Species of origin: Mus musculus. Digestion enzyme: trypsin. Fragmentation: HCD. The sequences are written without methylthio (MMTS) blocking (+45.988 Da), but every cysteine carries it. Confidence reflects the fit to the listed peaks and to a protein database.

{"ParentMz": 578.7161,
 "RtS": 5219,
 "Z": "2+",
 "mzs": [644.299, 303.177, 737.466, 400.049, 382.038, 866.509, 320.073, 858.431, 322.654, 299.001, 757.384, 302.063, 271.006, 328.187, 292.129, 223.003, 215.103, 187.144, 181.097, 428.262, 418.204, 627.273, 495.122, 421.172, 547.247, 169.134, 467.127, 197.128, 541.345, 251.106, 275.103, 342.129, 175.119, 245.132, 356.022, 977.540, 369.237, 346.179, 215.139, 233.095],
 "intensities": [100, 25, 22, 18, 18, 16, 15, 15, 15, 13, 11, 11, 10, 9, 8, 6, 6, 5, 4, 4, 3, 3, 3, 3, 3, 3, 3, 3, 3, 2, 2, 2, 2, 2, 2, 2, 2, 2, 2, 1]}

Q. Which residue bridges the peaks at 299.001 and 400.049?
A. The spacing of 101.048 matches threonine (T), whose residue mass is 101.048.

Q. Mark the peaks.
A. y(1) +R 175.119; y(2) +Q 303.177; y(3) +D 418.204; y(4) +E 547.247; y(5) +P 644.299; y(5)(2+) 322.654; y(6) +L 757.384; y(7) +T 858.431; b(2) +CC 299.001; b(3) +T 400.049; y(5)-NH3 627.273; b(3)-H2O 382.038; b(4)-H2O 495.122; a(2) 271.006; int TL-CO 187.144; int TL-H2O 197.128; int TL 215.139; int PED 342.129

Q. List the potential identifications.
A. CCTLPEDQR - 0.99

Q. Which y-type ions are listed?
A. y1, y2, y3, y4, y5, y6 and y7.